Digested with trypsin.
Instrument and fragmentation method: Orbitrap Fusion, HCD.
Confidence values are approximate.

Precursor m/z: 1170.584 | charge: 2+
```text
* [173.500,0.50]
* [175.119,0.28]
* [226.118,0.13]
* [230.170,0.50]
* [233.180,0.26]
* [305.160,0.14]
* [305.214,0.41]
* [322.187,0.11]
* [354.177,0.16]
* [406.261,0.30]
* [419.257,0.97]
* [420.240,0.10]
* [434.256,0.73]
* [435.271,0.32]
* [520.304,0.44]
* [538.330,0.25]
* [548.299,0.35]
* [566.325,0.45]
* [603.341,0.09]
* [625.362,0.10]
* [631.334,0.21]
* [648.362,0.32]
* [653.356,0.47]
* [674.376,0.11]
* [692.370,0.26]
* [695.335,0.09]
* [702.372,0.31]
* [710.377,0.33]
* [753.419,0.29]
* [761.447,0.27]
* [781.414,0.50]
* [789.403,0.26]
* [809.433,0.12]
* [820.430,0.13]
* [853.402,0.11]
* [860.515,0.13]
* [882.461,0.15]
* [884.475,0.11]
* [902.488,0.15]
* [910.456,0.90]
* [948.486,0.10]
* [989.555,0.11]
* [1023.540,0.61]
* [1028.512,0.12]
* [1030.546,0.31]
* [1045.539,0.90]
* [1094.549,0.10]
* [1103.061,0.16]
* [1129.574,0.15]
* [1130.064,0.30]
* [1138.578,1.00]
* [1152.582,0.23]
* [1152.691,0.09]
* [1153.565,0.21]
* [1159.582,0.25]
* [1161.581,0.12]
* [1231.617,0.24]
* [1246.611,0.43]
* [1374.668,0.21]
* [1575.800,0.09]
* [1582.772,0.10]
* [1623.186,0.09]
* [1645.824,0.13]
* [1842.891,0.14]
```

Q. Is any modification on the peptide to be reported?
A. Yes. To report: a TMTpro tag on the N-terminus and oxidation on M3.

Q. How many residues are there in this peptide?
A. Residue count: 17.

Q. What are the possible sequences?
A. [TMTpro]-ENM[Oxidation]ASLQSNPQQQELFR [0.99]

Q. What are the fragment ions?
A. 1138.578 -> precursor-CH4SO++; 1045.539 -> y8+; 434.256 -> b1+; 520.304 -> a2+; 1246.611 -> y10+; 305.214 -> whole tag; 548.299 -> b2+; 435.271 -> y3+; 1030.546 -> b7-CH4SO+; 702.372 -> b4-CH4SO+; 406.261 -> a1+; 175.119 -> y1+; 692.370 -> y5+; 789.403 -> b5-CH4SO+; 1159.582 -> y9+; 1231.617 -> b9-CH4SO+; 631.334 -> b3-CH4SO+; 1374.668 -> y11+; 354.177 -> internal PQQ; 902.488 -> b6-CH4SO+; 305.160 -> y2-NH3+; 820.430 -> y6+; 1645.824 -> y14+; 1161.581 -> precursor-H2O++; 1028.512 -> y8-NH3+; 322.187 -> y2+; 853.402 -> b5+; 948.486 -> y7+; 1094.549 -> b7+; 695.335 -> b3+